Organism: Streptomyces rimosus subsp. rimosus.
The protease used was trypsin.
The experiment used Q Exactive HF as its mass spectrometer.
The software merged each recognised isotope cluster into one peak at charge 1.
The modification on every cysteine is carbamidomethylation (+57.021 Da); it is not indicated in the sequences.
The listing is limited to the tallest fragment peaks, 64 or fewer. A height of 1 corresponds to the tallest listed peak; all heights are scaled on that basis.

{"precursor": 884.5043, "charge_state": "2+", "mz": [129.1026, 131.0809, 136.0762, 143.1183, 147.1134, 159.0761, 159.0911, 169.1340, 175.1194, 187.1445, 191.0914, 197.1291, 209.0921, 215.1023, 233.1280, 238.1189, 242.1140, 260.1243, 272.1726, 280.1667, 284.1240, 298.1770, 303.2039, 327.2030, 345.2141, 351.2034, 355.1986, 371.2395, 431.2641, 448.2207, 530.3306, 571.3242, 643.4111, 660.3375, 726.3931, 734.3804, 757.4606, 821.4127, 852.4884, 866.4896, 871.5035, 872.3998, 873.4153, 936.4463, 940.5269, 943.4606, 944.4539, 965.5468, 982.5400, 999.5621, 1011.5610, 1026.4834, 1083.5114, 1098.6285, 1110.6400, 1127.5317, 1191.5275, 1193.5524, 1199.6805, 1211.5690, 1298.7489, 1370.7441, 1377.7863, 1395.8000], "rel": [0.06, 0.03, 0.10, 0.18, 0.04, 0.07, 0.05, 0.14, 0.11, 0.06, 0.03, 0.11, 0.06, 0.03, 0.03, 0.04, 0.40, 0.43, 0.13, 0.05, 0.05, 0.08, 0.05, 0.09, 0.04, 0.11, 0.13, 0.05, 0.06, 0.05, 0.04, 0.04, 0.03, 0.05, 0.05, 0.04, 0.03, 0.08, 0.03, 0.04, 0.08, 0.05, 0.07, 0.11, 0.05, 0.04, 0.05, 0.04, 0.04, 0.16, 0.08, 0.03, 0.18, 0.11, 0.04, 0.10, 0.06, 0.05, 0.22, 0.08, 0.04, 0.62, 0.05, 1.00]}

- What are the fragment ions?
  y1 +K (147.1134) | y3 +GV (303.2039) | y4 +Q (431.2641) | y5 +V (530.3306) | y6 +L (643.4111) | y7 +N (757.4606) | y8 +N (871.5035) | y9 +Q (999.5621) | y10 +V (1098.6285) | y11 +T (1199.6805) | y12 +V (1298.7489) | y13 +P (1395.8000) | b2 +SA (159.0761) | b3 +T (260.1243) | y1-H2O (129.1026) | y9-NH3 (982.5400) | y13-H2O (1377.7863) | b3-H2O (242.1140) | b4-H2O (355.1986) | a2 (131.0809) | int(PV-CO) (169.1340) | int(PV) (197.1291) | int(PVT-H2O) (280.1667) | int(PVT) (298.1770) | int(NLV) (327.2030)

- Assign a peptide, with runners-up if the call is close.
  SATIPVTVQNNLVQGVK
Certainty: secure
Alternatives: none close